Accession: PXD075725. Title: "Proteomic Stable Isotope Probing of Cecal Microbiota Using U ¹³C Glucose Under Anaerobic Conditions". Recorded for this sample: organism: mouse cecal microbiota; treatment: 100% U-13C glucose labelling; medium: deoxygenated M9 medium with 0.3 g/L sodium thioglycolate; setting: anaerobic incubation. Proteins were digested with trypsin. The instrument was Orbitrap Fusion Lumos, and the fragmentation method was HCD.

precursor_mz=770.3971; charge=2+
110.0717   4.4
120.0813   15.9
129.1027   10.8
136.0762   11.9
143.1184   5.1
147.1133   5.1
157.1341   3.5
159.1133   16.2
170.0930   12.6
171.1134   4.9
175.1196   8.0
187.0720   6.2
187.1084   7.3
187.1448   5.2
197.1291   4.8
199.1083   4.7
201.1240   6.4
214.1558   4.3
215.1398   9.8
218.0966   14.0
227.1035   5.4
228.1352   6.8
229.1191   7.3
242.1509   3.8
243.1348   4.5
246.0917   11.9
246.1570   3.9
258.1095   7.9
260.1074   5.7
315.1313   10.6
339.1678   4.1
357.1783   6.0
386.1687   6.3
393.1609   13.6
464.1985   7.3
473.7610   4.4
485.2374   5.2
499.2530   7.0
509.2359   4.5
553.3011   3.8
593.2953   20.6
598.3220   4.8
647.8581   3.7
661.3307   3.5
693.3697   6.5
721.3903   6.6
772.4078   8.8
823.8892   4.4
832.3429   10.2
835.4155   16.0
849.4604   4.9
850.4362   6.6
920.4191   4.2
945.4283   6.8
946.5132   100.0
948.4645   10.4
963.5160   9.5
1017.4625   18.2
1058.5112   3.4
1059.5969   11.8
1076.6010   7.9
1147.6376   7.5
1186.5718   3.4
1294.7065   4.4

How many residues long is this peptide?
A total of 13 residues.

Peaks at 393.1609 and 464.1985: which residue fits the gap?
For a gap of 71.0376, the match is alanine (A), with residue mass 71.0371.

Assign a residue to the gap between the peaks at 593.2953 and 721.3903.
That is a gap of 128.0950, so it matches lysine (K) (residue mass 128.0950).

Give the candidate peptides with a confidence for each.
NMFALLEKPGYEK (0.99)

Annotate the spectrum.
120.0813 -> Imm-F, 129.1027 -> y1-H2O, 136.0762 -> Imm-Y, 147.1133 -> y1, 218.0966 -> a2, 246.0917 -> b2, 393.1609 -> b3, 464.1985 -> b4, 593.2953 -> y5, 647.8581 -> y11++, 721.3903 -> y6, 850.4362 -> y7, 963.5160 -> y8, 1076.6010 -> y9, 1147.6376 -> y10, 1294.7065 -> y11

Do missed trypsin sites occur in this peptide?
Zero.

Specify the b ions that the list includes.
b2, b3 and b4.

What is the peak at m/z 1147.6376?
At m/z 1147.6376: y10, corresponding to the last 10 residues (ALLEKPGYEK), charge 1+.